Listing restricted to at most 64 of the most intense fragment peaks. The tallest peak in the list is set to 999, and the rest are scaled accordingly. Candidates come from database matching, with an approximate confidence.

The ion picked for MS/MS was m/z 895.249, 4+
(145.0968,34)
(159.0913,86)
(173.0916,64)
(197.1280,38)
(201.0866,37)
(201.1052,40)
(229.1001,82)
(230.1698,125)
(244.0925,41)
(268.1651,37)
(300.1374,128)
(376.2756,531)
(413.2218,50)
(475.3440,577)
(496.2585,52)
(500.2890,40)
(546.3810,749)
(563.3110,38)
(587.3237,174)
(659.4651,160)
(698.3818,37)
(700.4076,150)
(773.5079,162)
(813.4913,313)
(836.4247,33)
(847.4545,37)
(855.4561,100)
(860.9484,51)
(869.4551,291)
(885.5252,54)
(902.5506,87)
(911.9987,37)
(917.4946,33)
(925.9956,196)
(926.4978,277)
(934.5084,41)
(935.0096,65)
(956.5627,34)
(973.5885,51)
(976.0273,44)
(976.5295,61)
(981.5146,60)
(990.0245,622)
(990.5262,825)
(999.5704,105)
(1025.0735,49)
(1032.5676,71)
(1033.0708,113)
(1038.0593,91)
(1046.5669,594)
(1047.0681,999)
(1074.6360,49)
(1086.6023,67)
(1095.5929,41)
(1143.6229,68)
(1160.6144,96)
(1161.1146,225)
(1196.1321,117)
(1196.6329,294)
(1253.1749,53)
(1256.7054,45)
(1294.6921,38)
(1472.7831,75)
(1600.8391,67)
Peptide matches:
#1 (tmt)-LEDILWSGLTDQHIQLPMAITAENLAVK(tmt), probability 0.99
Mods: a TMT 6/10/11-plex tag on the N-terminus and a TMT 6/10/11-plex tag on K28
Molecular formula: C156[13C]8H267N37[15N]2O47S
Monoisotopic mass: 3576.9631 Da
Share of listed intensity explained: 90%
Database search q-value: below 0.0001
Organism: Felis catus
Order taken from the database: L1-D3, T10-D11, P17-M18
Assigned peaks:
145.0968  internal TA-CO
159.0913  immonium W
173.0916  internal TA
201.0866  internal AE
201.1052  internal PM-CO
229.1001  internal PM
230.1698  intact tag
244.0925  internal DQ
300.1374  internal PMA
376.2756  y1
413.2218  internal LPMA
475.3440  y2
500.2890  internal ILWS
546.3810  y3
587.3237  b3
659.4651  y4
700.4076  b4
773.5079  y5
813.4913  b5
860.9484  b13-NH3++
869.4551  b13++
885.5252  y6-NH3
902.5506  y6
925.9956  b14++
926.4978  b14++ iso1
956.5627  y7-NH3
973.5885  y7
981.5146  b15-NH3++
990.0245  b15++
990.5262  b15++ iso1
999.5704  b6
1038.0593  b16-NH3++
1046.5669  b16++
1047.0681  b16++ iso1
1074.6360  y8
1086.6023  b7
1143.6229  b8
1160.6144  b18++
1161.1146  b18++ iso1
1196.1321  b19++
1196.6329  b19++ iso1
1256.7054  b9
1294.6921  b21-NH3++
1472.7831  b11
1600.8391  b12

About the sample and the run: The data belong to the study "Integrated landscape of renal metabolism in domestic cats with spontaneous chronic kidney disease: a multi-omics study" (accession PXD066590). Sample origin: Felis catus. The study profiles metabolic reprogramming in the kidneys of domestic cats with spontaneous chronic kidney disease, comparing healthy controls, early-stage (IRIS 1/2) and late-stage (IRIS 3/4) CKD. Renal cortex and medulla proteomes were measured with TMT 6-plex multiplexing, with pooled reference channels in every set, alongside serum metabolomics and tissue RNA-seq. Proteins were proteolysed with trypsin. Instrument = Orbitrap Fusion Lumos.